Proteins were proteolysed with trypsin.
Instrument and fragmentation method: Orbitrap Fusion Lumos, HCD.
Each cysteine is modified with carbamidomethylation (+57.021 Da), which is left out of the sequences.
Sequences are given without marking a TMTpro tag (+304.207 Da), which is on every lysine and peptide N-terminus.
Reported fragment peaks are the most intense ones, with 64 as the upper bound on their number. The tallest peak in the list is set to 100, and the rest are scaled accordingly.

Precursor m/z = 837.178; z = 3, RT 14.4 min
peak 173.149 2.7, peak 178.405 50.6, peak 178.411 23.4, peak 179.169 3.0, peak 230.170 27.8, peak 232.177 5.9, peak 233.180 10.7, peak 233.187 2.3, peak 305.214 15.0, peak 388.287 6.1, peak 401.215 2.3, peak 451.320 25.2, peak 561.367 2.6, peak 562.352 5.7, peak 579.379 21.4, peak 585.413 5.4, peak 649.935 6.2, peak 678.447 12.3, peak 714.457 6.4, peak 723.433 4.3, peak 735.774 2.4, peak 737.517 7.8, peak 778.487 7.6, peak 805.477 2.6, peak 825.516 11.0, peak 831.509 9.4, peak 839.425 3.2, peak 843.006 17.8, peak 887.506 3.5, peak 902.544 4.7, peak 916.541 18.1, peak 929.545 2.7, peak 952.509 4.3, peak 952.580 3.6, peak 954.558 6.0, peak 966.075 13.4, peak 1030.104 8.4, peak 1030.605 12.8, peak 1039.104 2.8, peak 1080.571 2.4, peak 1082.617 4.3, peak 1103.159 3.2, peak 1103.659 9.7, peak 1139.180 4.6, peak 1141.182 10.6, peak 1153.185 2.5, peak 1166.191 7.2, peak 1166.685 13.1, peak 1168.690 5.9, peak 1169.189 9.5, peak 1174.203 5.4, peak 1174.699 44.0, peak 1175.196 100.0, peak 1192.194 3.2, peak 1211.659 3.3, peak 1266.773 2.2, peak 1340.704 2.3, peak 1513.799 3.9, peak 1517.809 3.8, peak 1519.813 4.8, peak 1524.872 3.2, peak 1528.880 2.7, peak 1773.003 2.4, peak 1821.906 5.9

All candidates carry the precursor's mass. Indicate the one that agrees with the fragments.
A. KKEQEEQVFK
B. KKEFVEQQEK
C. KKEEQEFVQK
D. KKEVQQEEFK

The answer is C.

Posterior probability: 99%
Labelled peaks: 451.32 (y1), 579.38 (y2), 678.45 (y3), 825.52 (y4), 954.56 (y5), 1082.62 (y6), 1211.66 (y7), 1340.70 (y8), 1773.00 (y9), 737.52 (b1), 585.41 (b2^2), 649.94 (b3^2), 714.46 (b4^2), 778.49 (b5^2), 843.01 (b6^2), 916.54 (b7^2), 966.08 (b8^2), 1030.10 (b9^2), 561.37 (y2-18), 562.35 (y2-17), 831.51 (parent-17^3), 305.21 (intact tag), 1030.61 (b9^2 iso1)